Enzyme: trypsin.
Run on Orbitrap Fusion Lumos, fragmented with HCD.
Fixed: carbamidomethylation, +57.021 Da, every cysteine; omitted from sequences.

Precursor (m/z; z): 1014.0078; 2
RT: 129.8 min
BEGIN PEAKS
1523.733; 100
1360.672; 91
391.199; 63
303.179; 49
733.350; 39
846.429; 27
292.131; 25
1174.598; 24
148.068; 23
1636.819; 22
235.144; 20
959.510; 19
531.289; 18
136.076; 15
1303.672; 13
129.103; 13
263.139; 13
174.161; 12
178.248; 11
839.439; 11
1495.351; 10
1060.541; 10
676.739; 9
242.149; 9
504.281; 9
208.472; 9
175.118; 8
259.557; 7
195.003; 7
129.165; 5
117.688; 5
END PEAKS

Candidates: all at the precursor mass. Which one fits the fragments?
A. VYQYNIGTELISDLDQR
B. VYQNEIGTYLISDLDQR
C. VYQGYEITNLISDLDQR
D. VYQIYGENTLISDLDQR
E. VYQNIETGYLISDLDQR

The answer is D.

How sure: firm, 99%
Annotated peaks: 136.076 is immonium Y; 175.118 is y1; 235.144 is a2; 242.149 is int. QI; 263.139 is b2; 292.131 is int. YQ; 303.179 is y2; 391.199 is b3; 504.281 is b4; 531.289 is y4; 733.350 is y6; 846.429 is y7; 959.510 is y8; 1174.598 is y10; 1303.672 is y11; 1360.672 is y12; 1523.733 is y13; 1636.819 is y14